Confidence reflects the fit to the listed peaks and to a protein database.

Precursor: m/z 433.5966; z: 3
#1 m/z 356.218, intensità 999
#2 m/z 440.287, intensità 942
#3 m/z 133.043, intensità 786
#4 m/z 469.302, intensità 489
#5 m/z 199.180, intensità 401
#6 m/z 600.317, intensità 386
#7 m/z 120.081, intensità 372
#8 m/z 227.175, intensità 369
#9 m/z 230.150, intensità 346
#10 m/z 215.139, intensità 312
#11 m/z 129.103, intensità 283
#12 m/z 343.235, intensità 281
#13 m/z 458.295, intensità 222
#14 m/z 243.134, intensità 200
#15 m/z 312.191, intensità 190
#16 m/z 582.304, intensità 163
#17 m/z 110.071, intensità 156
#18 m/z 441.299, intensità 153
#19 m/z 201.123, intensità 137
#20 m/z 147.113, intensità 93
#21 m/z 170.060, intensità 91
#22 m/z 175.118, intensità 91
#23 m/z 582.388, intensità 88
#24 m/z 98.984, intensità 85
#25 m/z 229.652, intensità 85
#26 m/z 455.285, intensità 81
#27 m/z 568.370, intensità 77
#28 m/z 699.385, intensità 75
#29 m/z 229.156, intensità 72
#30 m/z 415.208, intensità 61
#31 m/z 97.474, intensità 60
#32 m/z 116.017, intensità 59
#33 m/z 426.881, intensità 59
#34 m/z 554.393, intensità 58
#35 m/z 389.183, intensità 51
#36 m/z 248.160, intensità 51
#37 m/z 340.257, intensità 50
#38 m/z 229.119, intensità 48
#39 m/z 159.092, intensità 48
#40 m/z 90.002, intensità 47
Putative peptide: LLEILVC(cam)PLTK (high)
Modified residues: carbamidomethylation on C7; Molecular formula: C60H107N13O16S; Theoretical neutral mass: 1297.7679 Da; Error: +0.0 ppm; Explained intensity: 78%; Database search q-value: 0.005; Observed mass: 1297.768 Da; Stretches of unproven order: V6-C7, P8-L9
Peaks accounted for: 356.218: b3; 440.287: y4-H2O; 133.043: C(cam) immonium; 469.302: b4; 199.180: a2; 600.317: y5-H2O; 227.175: b2; 230.150: y2-H2O; 215.139: internal LT; 129.103: y1-H2O; 343.235: y3-H2O; 458.295: y4; 243.134: internal LE; 312.191: internal PLT; 147.113: y1; 582.388: b5; 229.652: y4^2+; 455.285: internal EILV; 699.385: y6-H2O; 554.393: a5; 248.160: y2

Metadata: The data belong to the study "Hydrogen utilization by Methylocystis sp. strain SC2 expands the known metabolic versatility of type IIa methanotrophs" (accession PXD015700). The sample originates from Methylocystis hydrogenophila. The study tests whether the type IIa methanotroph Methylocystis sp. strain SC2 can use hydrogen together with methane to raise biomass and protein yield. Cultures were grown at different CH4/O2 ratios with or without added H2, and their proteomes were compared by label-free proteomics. Conditions of this sample: strain: SC2; material: cells. Proteolytic enzyme: trypsin. Data acquired on Q Exactive.